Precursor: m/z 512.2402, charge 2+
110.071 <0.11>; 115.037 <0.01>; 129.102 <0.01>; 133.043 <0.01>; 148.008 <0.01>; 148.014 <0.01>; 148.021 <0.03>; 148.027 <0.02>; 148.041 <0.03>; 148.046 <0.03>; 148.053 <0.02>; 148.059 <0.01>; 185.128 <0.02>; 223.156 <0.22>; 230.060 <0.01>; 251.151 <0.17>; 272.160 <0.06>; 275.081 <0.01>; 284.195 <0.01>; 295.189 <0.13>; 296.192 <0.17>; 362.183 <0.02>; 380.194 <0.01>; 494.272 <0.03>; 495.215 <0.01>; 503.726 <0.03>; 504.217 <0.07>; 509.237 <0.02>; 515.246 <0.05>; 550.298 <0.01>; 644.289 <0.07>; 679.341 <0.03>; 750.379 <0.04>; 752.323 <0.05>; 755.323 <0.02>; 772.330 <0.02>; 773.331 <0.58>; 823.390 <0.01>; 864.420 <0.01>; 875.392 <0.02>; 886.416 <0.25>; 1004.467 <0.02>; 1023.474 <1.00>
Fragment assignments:
1023.474: precursor
773.331: y7
886.416: y8
223.156: a2
251.151: b2
110.071: imm. H
644.289: y6
272.160: y2
515.246: y5
752.323: b7
503.726: precursor-NH3++
755.323: y7-H2O
362.183: b3-H2O
185.128: y1
509.237: b4
380.194: b3
Plausible peptides:
1) HIEEGGESR[+10.0083] - firm
Monoisotopic mass: 1022.4657 Da | Bonds covered: 6 of 8 | Protein match: Acetyl-CoA carboxylase 2 (ACACB, O00763) | Protein positions: 1882-1890 | Order not shown by the fragments: G5-E7

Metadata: Species of origin: Homo sapiens. The sample: strain: Jurkat T cells with heavy-labelled Raji B cells; material: PD-1-OST affinity-purified complexes from cell lysate; extract: Strep-Tactin affinity purification. Digestion enzyme: trypsin. The instrument used was Orbitrap Fusion Lumos. The peak lists were processed by MaxQuant, which moves fragments of known charge to their 1+ m/z.